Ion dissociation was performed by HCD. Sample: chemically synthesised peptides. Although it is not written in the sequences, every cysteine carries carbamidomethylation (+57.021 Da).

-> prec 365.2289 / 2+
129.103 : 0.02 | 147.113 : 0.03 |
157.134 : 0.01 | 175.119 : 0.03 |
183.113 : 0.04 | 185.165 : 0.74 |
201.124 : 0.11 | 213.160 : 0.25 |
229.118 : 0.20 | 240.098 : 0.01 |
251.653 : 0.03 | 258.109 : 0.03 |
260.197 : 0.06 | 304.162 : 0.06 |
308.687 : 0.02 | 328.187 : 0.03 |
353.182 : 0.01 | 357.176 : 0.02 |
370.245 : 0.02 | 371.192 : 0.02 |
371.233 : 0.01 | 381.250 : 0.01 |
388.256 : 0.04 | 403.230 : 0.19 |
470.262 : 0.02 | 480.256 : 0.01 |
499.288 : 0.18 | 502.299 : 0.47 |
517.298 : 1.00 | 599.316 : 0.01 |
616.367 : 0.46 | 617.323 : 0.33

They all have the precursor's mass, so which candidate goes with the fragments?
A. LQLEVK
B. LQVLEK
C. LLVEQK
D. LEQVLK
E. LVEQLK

Answer E: LVEQLK. Matched fragment ions of the b and y series: 3 for A, 3 for B, 3 for C, 6 for D and 8 for E.

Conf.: 99%
Peaks accounted for:
* 147.113 = y1
* 260.197 = y2
* 388.256 = y3
* 517.298 = y4
* 616.367 = y5
* 308.687 = y5++
* 213.160 = b2
* 470.262 = b4
* 129.103 = y1-H2O
* 370.245 = y3-H2O
* 371.233 = y3-NH3
* 499.288 = y4-H2O
* 185.165 = a2
* 201.124 = internal VE-CO
* 229.118 = internal VE
* 240.098 = internal EQ-H2O
* 258.109 = internal EQ
* 353.182 = internal EQL-H2O
* 357.176 = internal VEQ
* 371.192 = internal EQL